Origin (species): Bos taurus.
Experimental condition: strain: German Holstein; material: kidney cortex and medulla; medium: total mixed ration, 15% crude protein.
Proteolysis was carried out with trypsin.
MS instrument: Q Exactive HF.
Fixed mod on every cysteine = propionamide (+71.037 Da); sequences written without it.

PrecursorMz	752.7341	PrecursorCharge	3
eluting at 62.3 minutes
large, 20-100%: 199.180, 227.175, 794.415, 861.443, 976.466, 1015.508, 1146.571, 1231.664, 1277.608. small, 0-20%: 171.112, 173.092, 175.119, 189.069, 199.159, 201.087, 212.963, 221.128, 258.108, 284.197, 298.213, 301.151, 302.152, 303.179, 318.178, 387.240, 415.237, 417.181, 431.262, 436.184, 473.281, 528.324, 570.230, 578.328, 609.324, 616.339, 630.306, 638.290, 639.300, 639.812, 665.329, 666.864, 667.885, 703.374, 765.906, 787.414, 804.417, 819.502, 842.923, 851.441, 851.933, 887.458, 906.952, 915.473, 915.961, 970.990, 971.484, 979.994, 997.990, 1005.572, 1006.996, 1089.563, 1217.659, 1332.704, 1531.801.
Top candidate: IIAEGANGPTTPEADKIFLE[+14.0157]R (fairly confident)
PTMs: methylation on E20
Elemental formula: C100H162N26O33
Calculated monoisotopic mass: 2255.1798 Da
Error: +0.3 ppm
Cleavages seen: 14 of 20
Protein's organism: Bos taurus
Measured neutral mass: 2255.180 Da
Order not fixed by the main ion series: G5-A6, P9-T10, P12-E13, A14-D15, K16-I17
Assigned peaks:
- y1, 175.119
- y2, 318.178
- y3, 431.262
- y4, 578.328
- y6, 819.502
- y8, 1005.572
- y10, 1231.664
- y10++, 616.339
- y11, 1332.704
- y11++, 666.864
- y13++, 765.906
- y14++, 794.415
- y15++, 851.441
- y17++, 915.473
- y18++, 979.994
- y19++, 1015.508
- b2, 227.175
- b3, 298.213
- y2-NH3, 301.151
- y15-NH3++, 842.923
- y17-NH3++, 906.952
- y18-H2O++, 970.990
- y18-NH3++, 971.484
- y19-NH3++, 1006.996
- a2, 199.180
- int(AE-CO), 173.092
- int(AE), 201.087
- int(AEG), 258.108